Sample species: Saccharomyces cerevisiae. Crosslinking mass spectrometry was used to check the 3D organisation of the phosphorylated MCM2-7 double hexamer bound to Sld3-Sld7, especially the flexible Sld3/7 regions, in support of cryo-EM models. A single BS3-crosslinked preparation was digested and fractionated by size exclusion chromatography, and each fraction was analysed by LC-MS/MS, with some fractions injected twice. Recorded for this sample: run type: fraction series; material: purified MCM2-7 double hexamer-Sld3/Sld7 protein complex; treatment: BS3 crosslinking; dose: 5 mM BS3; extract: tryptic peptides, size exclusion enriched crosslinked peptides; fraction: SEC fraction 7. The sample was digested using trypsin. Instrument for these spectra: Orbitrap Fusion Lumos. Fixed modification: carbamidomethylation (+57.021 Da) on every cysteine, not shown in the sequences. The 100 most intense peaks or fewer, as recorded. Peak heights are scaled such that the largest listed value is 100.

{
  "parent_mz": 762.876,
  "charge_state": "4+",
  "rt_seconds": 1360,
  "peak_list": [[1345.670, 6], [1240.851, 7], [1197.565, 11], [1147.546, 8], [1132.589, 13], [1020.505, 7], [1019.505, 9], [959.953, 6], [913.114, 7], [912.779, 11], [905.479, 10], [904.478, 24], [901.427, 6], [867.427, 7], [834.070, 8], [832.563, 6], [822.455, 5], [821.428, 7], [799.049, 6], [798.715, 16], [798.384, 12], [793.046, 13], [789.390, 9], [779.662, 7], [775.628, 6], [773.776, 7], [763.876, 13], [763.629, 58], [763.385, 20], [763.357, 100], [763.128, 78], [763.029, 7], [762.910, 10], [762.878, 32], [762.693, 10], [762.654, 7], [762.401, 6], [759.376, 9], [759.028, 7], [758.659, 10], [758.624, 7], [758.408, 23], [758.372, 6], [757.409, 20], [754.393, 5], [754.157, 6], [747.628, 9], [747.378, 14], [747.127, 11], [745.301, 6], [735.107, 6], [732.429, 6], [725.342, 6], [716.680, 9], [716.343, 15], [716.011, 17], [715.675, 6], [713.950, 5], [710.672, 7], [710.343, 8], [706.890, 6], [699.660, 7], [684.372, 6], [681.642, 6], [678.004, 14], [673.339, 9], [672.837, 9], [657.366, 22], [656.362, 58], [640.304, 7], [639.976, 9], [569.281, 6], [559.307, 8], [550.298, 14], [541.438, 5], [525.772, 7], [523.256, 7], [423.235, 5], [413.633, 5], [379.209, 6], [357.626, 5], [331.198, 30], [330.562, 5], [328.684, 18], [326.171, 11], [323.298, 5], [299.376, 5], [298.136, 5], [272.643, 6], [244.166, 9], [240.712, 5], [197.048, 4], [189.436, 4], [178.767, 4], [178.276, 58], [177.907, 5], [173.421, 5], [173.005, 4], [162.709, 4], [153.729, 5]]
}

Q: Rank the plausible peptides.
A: LAEHVTYVHM[Oxidation]HNKQPDLDFTPVEPSK, probability 0.99

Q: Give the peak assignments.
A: 331.198 (y3), 559.307 (y5), 656.362 (y6), 328.684 (y6^2), 757.409 (y7), 379.209 (y7^2), 904.478 (y8), 1019.505 (y9), 1132.589 (y10), 672.837 (y12^2), 550.298 (b5), 525.772 (b9^2), 1197.565 (b10), 715.675 (b18^3), 798.384 (b20^3), 758.372 (parent-H2O^4), 758.624 (parent-NH3^4), 762.878 (parent^4), 326.171 (internal PDL), 657.366 (y6 13C), 673.339 (y12^2 13C), 763.128 (parent^4 13C), 763.385 (parent^4 13C2), 798.715 (b20^3 13C), 799.049 (b20^3 13C2), 905.479 (y8 13C), 1020.505 (y9 13C)

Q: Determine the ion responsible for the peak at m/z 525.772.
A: It is b9^2 at m/z 525.772: the first 9 residues (LAEHVTYVH), charge 2+.

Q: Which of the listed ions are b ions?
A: b5, b9, b10, b18 and b20.

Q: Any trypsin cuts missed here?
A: 1, after K13.

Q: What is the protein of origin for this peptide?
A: DNA replication licensing factor MCM7 (MCM7, P38132), residues 612 to 637.